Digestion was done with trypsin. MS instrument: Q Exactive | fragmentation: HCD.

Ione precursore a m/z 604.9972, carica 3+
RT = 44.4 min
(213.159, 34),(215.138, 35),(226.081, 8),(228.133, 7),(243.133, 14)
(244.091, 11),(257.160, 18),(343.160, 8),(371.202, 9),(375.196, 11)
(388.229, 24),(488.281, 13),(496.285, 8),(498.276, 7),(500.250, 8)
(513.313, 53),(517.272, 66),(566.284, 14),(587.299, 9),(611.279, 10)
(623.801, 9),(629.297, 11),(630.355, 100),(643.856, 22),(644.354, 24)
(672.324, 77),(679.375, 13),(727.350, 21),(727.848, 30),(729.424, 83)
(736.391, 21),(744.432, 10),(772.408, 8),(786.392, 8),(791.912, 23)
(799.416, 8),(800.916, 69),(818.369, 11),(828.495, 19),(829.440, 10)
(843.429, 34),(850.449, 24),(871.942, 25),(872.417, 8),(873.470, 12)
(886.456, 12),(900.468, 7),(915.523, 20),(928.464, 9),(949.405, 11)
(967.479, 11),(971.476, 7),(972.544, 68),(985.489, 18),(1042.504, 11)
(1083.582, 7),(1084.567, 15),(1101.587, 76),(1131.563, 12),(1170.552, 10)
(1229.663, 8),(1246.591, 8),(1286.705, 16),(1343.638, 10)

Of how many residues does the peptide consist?
A total of 17 residues.

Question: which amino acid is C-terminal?
Arginine, i.e. R.

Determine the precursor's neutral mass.
1811.970 Da. Working: subtract the proton mass 1.00728 from the m/z, then multiply by 3.

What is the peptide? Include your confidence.
IVENAGKEGSVVIENVR, probability 99%

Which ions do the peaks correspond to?
213.159 -> b2+, 215.138 -> int. IE-CO, 226.081 -> int. EN-H2O, 243.133 -> int. IE, 244.091 -> int. EN, 257.160 -> y2-NH3+, 343.160 -> int. VEN, 371.202 -> y3-NH3+, 388.229 -> y3+, 500.250 -> y4-NH3+, 517.272 -> y4+, 630.355 -> y5+, 643.856 -> y12++, 644.354 -> y12++ isotope, 679.375 -> y13++, 729.424 -> y6+, 736.391 -> y14++, 791.912 -> y15-H2O++, 800.916 -> y15++, 828.495 -> y7+, 850.449 -> y16++, 915.523 -> y8+, 967.479 -> b10-H2O+, 972.544 -> y9+, 985.489 -> b10+, 1083.582 -> y10-H2O+, 1084.567 -> b11+, 1101.587 -> y10+, 1286.705 -> y12+

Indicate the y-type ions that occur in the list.
y3, y4, y5, y6, y7, y8, y9, y10, y12, y13, y14, y15 and y16.